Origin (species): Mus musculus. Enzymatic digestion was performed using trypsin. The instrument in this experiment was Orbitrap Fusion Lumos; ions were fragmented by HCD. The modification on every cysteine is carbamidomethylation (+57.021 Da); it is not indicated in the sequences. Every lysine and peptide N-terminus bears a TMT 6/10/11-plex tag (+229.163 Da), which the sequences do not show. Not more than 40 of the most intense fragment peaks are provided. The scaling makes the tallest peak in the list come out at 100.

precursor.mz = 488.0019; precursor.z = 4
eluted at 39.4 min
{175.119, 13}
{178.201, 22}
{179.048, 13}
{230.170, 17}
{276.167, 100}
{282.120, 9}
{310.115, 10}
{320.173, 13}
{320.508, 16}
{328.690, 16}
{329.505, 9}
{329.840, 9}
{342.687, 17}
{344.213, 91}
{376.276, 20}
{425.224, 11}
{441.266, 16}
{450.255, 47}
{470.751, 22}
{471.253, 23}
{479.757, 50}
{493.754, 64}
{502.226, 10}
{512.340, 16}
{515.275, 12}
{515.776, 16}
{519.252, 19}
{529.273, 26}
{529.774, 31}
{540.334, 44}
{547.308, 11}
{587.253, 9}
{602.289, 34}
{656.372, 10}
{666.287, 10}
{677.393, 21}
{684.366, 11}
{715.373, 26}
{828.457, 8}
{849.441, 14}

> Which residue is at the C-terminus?
The residue is arginine (R).

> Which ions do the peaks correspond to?
y1 = 175.12, y2 = 276.17, y4 = 519.25, y5 = 666.29, b1 = 344.21, b2 = 441.27, b3 = 540.33, b4 = 677.39, b6 = 849.44, b6²⁺ = 425.22, b7²⁺ = 493.75, b7³⁺ = 329.51, b8²⁺ = 529.27, y4-NH3 = 502.23, y5-CH4SO = 602.29, y6-CH4SO = 715.37, y7-CH4SO = 828.46, a3 = 512.34, internal HN[Deamidated]G = 310.12, tag ion = 230.17, b7³⁺ M+1 = 329.84, b8²⁺ M+1 = 529.77

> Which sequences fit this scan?
NPVHN[Deamidated]GHALLM[Oxidation]QDTR [95%]

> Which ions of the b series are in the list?
b1, b2, b3, b4, b6, b7 and b8.